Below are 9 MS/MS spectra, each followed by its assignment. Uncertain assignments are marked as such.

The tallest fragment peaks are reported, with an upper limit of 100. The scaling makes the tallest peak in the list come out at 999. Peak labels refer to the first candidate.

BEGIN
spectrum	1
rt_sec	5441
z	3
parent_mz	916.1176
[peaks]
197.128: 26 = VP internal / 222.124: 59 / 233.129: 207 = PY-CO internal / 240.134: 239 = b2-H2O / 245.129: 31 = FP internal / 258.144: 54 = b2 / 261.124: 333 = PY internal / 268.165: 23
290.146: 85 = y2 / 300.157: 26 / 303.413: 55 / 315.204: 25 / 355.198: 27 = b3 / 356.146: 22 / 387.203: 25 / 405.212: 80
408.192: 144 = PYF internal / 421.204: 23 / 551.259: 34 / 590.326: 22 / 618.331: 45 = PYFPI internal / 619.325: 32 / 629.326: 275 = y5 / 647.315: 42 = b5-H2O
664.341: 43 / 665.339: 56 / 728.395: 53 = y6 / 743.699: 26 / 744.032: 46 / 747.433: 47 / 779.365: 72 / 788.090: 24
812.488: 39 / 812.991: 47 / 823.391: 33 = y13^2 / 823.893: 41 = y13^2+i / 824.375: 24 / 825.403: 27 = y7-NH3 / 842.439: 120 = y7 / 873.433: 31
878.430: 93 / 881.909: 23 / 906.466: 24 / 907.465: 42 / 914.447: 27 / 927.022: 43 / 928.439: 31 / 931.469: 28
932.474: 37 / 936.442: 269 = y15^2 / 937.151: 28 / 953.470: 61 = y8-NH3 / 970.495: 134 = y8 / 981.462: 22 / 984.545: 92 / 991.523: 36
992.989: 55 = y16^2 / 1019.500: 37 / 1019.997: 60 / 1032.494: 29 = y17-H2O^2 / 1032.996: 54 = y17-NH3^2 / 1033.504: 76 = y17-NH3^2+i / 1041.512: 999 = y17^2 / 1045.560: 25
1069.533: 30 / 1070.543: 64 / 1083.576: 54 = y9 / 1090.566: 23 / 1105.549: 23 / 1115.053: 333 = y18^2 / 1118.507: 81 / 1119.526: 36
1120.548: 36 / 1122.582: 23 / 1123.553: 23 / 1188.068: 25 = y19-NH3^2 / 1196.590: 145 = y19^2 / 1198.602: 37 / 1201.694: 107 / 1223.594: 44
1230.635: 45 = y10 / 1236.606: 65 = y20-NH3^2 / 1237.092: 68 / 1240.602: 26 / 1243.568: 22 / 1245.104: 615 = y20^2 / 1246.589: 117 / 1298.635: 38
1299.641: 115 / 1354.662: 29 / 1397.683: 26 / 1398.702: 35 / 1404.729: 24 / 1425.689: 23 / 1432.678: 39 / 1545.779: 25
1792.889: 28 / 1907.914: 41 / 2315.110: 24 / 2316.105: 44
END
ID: EKPYFPIPEEYTFIQNVPLEDR with a sodium ion in place of a proton (+21.982 Da) (unlocalised)
Est. probability: 90%
Alternatives: -

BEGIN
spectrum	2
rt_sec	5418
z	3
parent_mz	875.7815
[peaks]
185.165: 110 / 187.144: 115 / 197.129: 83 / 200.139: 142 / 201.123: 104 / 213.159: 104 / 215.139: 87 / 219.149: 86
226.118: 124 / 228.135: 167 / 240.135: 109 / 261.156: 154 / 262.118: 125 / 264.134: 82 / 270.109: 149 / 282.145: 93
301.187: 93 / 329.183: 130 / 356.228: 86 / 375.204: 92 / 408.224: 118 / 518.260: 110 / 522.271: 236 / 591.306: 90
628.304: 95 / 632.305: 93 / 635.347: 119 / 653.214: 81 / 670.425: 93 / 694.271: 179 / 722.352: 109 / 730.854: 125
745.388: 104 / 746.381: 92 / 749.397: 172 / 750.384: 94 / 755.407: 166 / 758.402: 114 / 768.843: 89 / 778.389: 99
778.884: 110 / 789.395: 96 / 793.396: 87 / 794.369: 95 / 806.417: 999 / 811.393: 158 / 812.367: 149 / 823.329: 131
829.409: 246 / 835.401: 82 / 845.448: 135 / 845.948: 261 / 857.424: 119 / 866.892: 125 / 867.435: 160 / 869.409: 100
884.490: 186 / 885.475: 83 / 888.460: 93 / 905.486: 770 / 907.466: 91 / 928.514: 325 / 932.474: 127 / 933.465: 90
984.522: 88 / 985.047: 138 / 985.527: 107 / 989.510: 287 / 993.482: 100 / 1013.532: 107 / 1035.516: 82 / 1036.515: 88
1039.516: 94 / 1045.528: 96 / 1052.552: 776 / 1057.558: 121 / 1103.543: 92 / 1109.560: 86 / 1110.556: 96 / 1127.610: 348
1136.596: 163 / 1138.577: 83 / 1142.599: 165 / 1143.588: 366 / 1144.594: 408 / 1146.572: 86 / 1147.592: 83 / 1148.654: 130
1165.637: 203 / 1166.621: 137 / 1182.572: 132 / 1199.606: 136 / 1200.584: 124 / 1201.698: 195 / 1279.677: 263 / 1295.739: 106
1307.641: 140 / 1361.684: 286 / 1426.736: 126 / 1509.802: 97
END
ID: unassigned

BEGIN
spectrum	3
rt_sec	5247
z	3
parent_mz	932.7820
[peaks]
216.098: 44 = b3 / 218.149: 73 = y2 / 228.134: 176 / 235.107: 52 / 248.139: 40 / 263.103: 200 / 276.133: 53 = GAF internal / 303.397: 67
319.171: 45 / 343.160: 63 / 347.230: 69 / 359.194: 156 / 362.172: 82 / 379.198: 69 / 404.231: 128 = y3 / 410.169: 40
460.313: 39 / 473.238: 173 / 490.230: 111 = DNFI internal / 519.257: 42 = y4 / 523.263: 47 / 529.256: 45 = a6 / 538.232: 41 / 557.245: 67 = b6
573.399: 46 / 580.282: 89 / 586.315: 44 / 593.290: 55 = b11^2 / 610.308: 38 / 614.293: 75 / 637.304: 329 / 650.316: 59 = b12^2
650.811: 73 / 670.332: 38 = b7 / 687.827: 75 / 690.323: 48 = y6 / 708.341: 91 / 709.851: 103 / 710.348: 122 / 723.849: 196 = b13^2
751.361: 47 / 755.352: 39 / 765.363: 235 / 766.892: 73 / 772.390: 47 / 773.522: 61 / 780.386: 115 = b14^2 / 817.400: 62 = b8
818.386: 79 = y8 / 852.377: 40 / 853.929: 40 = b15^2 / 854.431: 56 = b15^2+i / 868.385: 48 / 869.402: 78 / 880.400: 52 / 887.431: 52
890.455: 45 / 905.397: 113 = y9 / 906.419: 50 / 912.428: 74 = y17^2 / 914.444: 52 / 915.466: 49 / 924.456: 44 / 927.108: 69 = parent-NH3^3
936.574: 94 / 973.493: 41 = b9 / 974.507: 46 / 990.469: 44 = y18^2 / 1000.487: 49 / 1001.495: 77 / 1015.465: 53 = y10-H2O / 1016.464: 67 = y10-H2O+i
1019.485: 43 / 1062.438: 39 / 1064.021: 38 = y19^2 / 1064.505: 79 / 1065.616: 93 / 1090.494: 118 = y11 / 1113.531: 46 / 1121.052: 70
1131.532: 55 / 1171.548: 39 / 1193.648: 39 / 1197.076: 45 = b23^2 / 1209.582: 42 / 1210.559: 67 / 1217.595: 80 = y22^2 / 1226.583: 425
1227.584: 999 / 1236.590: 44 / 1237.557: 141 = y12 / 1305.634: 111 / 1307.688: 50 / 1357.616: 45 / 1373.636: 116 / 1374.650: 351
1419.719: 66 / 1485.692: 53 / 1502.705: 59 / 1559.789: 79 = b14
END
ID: SGAFGHLFRPDNFIFGQSGAGNN[Deamidated]WAK
Est. probability: 95%
Alternatives: -
Cleavages seen: 17 of 25
Order taken from the database: S1-A3, G5-H6, P10-D11, G16-Q17, G19-A20, G21-N22, A25-K26

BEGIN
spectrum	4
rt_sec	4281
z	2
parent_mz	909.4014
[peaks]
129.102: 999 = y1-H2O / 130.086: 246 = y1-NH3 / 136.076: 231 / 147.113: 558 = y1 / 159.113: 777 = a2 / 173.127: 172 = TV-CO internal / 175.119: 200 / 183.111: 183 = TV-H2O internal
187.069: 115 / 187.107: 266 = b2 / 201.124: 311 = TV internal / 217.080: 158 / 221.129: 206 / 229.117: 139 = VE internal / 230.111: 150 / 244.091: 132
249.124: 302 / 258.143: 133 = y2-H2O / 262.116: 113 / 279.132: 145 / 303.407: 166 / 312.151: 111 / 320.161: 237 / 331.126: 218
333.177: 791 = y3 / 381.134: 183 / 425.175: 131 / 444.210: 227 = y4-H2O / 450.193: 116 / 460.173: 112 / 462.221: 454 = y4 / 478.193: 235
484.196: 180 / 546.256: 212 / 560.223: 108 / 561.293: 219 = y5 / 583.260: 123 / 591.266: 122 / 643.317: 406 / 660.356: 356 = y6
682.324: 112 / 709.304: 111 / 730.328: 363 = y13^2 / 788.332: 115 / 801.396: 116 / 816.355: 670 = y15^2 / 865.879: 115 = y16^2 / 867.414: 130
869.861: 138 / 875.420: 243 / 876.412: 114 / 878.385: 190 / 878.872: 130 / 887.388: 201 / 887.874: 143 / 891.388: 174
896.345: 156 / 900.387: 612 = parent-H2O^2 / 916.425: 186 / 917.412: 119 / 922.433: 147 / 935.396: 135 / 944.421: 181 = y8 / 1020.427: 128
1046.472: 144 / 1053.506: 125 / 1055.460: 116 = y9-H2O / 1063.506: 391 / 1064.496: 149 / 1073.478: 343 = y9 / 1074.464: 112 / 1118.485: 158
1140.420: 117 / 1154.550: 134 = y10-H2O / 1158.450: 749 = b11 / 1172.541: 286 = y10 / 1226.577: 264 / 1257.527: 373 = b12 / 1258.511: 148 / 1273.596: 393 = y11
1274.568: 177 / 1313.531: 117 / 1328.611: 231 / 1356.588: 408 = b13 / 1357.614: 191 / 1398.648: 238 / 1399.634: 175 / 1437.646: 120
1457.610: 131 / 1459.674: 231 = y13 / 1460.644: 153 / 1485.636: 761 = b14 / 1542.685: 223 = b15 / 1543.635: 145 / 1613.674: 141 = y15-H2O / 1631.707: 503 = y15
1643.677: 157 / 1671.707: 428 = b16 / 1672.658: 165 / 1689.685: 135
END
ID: SVGDGETVEFDVVEGEK, carrying a sodium ion in place of a proton (+21.982 Da) at an undetermined site
Est. probability: 90%
Alternatives: -

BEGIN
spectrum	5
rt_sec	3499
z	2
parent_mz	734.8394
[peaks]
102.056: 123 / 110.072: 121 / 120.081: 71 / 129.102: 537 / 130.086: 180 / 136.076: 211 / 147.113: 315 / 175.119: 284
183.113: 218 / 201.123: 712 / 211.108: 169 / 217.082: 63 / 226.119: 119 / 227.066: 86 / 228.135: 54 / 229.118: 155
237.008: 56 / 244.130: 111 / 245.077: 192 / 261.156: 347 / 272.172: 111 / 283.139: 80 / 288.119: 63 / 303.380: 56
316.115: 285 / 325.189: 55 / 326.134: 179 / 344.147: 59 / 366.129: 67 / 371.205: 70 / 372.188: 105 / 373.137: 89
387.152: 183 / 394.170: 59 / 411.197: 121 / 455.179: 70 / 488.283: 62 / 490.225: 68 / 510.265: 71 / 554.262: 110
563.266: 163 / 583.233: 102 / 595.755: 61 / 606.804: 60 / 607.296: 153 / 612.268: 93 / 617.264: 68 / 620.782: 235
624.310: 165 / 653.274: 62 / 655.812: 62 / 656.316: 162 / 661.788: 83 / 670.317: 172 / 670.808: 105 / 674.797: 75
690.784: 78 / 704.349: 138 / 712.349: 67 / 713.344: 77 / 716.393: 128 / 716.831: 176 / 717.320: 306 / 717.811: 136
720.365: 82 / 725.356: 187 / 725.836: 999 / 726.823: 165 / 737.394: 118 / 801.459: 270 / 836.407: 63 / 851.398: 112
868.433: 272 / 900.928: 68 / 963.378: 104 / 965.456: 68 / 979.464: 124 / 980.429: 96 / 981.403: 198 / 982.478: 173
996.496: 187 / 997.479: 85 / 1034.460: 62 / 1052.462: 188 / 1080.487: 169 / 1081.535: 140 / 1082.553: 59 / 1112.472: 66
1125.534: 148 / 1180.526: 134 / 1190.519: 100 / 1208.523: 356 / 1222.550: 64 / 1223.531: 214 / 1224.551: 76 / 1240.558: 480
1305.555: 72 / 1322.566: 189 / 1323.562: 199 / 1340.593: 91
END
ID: no peptide assigned

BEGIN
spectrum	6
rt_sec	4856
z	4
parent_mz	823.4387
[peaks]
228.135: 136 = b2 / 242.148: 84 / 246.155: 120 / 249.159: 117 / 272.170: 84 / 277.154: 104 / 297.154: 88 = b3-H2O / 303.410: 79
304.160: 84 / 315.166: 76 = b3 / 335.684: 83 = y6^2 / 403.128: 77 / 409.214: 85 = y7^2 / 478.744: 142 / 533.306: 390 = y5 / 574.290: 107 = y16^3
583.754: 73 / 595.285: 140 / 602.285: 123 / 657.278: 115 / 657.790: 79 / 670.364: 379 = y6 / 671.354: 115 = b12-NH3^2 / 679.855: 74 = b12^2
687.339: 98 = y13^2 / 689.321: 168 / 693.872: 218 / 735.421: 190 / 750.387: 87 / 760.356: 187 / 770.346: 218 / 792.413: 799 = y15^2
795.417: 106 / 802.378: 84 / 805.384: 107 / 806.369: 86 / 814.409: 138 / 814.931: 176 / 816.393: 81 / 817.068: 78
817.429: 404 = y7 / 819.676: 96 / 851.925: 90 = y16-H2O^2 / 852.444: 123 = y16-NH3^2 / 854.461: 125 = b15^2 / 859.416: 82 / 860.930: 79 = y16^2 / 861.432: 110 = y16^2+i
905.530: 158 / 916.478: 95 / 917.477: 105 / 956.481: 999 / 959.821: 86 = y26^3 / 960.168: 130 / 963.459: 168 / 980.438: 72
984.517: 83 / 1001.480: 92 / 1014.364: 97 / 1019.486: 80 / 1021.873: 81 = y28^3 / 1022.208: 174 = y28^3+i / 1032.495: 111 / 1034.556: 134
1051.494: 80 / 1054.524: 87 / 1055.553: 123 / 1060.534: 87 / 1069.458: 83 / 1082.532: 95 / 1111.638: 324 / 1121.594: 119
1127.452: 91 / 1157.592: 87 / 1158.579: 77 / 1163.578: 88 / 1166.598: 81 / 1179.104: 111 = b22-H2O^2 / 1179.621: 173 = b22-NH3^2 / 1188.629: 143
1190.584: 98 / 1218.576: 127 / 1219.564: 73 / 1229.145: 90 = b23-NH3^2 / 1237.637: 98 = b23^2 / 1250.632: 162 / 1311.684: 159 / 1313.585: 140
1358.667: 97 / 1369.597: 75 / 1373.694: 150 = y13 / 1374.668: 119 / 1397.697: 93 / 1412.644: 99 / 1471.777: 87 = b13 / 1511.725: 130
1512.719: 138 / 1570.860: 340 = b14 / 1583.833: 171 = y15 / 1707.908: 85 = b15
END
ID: LNSVQSSERPLFLVHPIEGST[Dehydrated]TVFHSLASR
Est. probability: 10%
Alternatives: LNSVQSSERPLFLVHPIEGSTT[Dehydrated]VFHSLASR, 10%; LNSVQSSERPLFLVHPIEGS[Dehydrated]TTVFHSLASR, 10%; LNSVQSSERPLFLVHPIE[Dehydrated]GSTTVFHSLASR, 5%
Positional isomers that this scan does not fully resolve.

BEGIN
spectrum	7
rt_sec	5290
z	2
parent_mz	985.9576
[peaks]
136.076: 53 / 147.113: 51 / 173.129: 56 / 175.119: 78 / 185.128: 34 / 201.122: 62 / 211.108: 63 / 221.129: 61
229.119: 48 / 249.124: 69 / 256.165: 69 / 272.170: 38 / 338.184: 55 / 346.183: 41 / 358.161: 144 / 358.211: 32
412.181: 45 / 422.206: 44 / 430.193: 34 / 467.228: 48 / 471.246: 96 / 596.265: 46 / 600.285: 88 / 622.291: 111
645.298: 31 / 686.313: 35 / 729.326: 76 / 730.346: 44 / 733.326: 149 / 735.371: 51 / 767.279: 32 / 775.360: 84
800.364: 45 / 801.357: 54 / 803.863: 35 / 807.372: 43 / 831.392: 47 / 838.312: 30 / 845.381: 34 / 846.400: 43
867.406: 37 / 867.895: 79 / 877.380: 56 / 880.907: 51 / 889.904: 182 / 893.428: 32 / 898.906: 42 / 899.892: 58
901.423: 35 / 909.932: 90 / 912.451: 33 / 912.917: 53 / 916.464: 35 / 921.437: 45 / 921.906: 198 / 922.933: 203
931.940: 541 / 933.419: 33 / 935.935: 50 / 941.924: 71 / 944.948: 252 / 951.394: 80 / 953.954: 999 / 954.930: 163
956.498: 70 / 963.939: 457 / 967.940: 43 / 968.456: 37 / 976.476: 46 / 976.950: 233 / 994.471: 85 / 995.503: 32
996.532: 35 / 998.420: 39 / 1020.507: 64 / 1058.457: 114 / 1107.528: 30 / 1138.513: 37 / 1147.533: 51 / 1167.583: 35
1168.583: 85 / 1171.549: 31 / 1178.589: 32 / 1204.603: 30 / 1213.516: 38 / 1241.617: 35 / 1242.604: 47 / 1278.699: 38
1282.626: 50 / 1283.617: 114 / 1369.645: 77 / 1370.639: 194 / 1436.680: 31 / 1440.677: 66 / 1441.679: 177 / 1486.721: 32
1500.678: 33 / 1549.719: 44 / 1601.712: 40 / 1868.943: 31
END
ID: none found

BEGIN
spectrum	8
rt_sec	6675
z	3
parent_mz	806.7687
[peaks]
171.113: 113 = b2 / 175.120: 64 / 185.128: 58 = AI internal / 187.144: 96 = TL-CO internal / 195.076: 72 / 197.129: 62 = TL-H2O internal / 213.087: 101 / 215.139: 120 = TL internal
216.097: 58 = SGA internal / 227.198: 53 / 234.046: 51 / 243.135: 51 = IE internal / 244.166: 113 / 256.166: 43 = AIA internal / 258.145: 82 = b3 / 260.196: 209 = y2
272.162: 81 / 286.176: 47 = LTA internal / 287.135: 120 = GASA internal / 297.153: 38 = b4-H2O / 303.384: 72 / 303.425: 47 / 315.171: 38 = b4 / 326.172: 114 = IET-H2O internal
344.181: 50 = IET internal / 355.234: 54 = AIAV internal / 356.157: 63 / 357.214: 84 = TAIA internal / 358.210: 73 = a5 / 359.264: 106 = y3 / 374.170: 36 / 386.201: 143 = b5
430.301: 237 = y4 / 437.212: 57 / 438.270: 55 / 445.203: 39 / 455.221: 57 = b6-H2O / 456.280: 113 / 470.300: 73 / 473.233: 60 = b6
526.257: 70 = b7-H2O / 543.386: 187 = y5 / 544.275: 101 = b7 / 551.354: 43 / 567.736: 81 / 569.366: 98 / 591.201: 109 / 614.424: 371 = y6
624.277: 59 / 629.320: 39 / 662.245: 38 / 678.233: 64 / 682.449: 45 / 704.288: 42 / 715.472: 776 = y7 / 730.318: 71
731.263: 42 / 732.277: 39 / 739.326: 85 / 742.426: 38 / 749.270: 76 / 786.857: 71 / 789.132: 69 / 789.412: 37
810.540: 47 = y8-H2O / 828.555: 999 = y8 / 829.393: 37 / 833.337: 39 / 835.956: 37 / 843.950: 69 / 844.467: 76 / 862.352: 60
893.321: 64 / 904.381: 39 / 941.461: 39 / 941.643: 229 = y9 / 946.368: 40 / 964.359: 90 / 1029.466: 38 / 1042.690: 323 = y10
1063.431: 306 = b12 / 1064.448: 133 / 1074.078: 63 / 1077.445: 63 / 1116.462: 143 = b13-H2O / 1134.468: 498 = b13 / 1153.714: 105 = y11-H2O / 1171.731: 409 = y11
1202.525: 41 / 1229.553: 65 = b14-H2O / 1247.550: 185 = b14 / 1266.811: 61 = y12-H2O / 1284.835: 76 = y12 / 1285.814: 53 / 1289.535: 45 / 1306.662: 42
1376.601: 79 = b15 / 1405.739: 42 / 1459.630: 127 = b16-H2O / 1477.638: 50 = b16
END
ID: AVSGASAGDYSD[Dehydrated]AIETLLTAIAVIK
Est. probability: 45%
Alternatives: AVSGASAGD[Dehydrated]YSDAIETLLTAIAVIK, 25%; AVSGASAGDYS[Dehydrated]DAIETLLTAIAVIK, 20%
Positional isomers that this scan does not fully resolve.

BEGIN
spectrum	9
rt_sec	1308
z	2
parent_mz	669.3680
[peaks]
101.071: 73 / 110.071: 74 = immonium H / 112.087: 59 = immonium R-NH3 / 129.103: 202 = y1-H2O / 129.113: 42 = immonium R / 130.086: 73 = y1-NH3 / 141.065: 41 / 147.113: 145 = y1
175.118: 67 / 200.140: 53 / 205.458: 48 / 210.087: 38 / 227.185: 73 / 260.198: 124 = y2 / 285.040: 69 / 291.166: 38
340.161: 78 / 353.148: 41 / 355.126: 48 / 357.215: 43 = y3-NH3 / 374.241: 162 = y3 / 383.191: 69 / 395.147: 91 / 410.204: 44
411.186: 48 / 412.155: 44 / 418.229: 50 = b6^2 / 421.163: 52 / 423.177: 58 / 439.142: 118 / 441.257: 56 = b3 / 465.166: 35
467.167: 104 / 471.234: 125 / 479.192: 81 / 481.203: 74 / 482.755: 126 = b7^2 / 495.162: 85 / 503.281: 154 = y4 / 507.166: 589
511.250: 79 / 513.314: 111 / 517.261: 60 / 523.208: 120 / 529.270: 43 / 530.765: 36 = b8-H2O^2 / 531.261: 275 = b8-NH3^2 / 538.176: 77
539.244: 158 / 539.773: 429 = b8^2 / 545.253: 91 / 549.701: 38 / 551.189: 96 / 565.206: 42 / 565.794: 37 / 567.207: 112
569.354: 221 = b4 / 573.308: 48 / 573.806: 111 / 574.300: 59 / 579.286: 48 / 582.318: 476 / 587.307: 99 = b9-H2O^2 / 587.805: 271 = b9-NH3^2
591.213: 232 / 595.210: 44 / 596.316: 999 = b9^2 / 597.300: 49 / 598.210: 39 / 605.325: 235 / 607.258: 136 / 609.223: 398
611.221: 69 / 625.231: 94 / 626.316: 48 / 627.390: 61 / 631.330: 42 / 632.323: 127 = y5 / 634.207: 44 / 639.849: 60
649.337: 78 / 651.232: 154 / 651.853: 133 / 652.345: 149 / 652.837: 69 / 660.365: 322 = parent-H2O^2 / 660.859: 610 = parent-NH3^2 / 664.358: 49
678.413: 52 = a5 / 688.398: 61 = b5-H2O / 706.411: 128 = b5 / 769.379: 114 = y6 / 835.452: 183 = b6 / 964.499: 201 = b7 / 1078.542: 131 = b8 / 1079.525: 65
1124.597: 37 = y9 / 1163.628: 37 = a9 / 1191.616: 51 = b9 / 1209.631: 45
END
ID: [Carbamidomethyl]-RLNKHEENLK
Est. probability: 75%
Alternatives: -

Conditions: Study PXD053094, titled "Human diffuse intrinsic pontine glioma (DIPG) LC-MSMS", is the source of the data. Sampled organism(s): Homo sapiens. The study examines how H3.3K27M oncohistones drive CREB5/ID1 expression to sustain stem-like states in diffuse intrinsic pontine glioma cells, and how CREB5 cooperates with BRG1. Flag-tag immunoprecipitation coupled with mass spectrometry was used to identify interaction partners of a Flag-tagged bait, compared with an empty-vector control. Experimental condition: material: anti-Flag immunoprecipitate from whole-cell lysate; extract: Flag affinity pull-down, SDS-PAGE gel bands. Protease for the digest: trypsin. Instrument used: Q Exactive HF. Fragmentation used: HCD.